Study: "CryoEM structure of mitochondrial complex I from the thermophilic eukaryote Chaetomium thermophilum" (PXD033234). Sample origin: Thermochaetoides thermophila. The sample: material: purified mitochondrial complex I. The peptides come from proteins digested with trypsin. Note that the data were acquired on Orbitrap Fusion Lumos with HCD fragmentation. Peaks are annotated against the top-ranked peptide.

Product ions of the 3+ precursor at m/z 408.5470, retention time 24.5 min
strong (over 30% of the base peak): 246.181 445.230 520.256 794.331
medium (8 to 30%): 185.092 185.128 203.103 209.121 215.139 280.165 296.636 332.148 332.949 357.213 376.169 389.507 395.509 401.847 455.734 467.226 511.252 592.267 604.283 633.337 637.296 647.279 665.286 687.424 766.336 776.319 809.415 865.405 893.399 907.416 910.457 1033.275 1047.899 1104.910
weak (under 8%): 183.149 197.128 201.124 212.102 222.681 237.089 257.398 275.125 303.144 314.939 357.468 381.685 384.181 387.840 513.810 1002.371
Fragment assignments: y2 +VK = 246.181, y6 = 809.415, y7 +T = 910.457, y7 2+ = 455.734, y8 2+ +E = 520.256, b2 +AI = 185.128, y3-H2O = 357.213, y8-H2O 2+ = 511.252
Peptide: AIETYRDEVK
Chance of being right: 0.90
Mods: none
Calculated mass: 1222.6194 Da
Mass error: -0.2 ppm
Explained intensity: 27%
Cleavages seen: 4 of 9
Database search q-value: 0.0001
Protein match: 3-methyl-2-oxobutanoate hydroxymethyltransferase (CTHT_0040620, G0SA12)
Position in protein: 227-236
Taxon: Chaetomium thermophilum
Observed mass: 1222.619 Da
Order taken from the database: A1-I2, Y5-E8, V9-K10
Probable second peptide in the scan: HHGIM[+15.9949]IGMGQK (3+), giving b2 = 275.125, b3 = 332.148, b4 = 445.230, b5 = 592.267, y6 = 633.337